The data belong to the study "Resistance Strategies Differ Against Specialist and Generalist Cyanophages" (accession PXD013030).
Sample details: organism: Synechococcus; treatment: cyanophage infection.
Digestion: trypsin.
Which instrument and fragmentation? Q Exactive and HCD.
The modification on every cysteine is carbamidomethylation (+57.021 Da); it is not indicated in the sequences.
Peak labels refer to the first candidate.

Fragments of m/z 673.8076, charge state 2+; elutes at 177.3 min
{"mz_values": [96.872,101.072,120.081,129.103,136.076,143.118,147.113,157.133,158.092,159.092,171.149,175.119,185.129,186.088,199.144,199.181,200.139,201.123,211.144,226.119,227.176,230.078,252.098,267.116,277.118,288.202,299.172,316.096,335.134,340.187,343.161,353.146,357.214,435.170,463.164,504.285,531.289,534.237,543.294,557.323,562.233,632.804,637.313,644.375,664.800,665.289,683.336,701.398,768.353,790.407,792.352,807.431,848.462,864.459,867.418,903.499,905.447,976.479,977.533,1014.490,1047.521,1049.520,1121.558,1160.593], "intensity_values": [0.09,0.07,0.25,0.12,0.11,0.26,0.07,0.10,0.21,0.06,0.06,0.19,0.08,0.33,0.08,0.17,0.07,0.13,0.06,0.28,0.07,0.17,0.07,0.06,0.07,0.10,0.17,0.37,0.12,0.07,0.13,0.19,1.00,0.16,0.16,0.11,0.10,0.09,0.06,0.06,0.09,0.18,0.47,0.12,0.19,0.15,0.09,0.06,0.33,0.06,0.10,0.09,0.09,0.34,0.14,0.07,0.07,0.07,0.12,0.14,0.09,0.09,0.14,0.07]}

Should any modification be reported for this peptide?
Yes (oxidation on M3).

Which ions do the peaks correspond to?
y_1 at 175.119 | y_5 at 637.313 | y_6 at 768.353 | y_7 at 867.418 | y_8 at 1014.490 | b_2 at 186.088 | b_3-NH3 at 316.096 | b_4-NH3 at 463.164 | b_5-NH3 at 562.233 | a_1 at 101.072 | a_2 at 158.092 | precursor-H2O^2 at 664.800 | precursor-NH3^2 at 665.289 | imm. F at 120.081

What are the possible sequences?
QGM(ox)FVMPFMSR, probability 0.99

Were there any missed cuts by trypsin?
None.

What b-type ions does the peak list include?
b2.

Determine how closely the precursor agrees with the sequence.
Expected m/z 673.8063; deviation +1.9 ppm.

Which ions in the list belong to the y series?
y1, y5, y6, y7 and y8.